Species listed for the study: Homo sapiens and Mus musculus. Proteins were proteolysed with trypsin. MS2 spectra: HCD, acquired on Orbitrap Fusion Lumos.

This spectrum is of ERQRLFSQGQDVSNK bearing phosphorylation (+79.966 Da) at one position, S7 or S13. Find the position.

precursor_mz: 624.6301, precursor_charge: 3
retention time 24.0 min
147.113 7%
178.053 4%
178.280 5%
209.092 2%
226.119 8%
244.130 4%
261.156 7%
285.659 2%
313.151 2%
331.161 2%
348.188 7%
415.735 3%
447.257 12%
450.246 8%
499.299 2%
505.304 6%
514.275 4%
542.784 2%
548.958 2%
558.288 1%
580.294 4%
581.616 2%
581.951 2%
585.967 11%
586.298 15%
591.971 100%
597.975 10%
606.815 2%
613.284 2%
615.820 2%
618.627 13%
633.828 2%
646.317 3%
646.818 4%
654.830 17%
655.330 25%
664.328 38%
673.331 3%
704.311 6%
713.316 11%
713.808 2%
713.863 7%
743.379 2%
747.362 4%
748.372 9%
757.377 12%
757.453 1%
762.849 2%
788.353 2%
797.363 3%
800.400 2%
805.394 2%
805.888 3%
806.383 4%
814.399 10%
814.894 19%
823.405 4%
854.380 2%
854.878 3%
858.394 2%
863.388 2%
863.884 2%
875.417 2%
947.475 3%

site: S7 | peptide: ERQRLFS(+79.97)QGQDVSNK. S7, not S13, is consistent with y3 at 348.188, y4 at 447.257 and b11²⁺ at 713.316.

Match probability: 0.98
Marked peaks:
  591.971 p-H3PO4³⁺
  664.328 b11-H3PO4²⁺
  814.894 b14-H3PO4²⁺+i
  618.627 p-H2O³⁺
  757.377 b13-H3PO4²⁺
  447.257 y4
  713.316 b11²⁺
  814.399 b14-H3PO4²⁺
  450.246 b7-H3PO4²⁺
  713.863 b12-H3PO4²⁺
  348.188 y3
  261.156 y2
  147.113 y1
  704.311 b11-H2O²⁺
  514.275 b8-H3PO4²⁺
  244.130 y2-NH3
  747.362 y7
  797.363 b13-H2O²⁺
  415.735 b6²⁺
  854.878 b14-NH3²⁺
  606.815 b10-H3PO4²⁺
  331.161 y3-NH3
  285.659 b4²⁺
  875.417 y8
  854.380 b14-H2O²⁺
  581.951 y14³⁺+i
  863.884 b14²⁺+i
  762.849 b12²⁺
  542.784 b9-H3PO4²⁺
  581.616 y14³⁺
  863.388 b14²⁺
  858.394 y8-NH3